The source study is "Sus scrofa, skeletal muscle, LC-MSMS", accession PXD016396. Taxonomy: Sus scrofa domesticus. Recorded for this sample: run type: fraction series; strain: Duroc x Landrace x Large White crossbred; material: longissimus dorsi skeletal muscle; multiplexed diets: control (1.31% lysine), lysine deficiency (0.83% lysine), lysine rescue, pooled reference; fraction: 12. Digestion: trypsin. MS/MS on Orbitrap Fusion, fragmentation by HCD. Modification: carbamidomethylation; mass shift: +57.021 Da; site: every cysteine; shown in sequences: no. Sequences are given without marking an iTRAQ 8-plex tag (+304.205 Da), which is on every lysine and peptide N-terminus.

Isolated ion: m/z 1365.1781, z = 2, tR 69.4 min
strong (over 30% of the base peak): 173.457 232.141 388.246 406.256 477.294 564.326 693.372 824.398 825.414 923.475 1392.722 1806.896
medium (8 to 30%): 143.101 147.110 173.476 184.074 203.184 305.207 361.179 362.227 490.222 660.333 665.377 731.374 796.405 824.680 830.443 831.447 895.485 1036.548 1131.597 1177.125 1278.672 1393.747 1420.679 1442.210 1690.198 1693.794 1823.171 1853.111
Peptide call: TASEMVLADDNFSTIVAAVEEGR
Probability correct: 0.99
Close rivals: n/a
Formula: C109[13C]7H189N30[15N]O42S
Calculated mass: 2728.3532 Da
Precursor mass error: -4.2 ppm
Bond coverage: 16 of 22
Stretches of unproven order: A8-D10, S13-I15, A18-V19, G22-R23
Fragment matches: 232.141: y2, 361.179: y3, 406.256: b1, 477.294: b2, 490.222: y4, 564.326: b3, 660.333: y6, 665.377: a4, 693.372: b4, 731.374: y7, 824.398: b5, 830.443: y8, 895.485: a6, 923.475: b6, 1036.548: b7, 1131.597: y11, 1278.672: y12, 1392.722: y13, 1693.794: y16, 1806.896: y17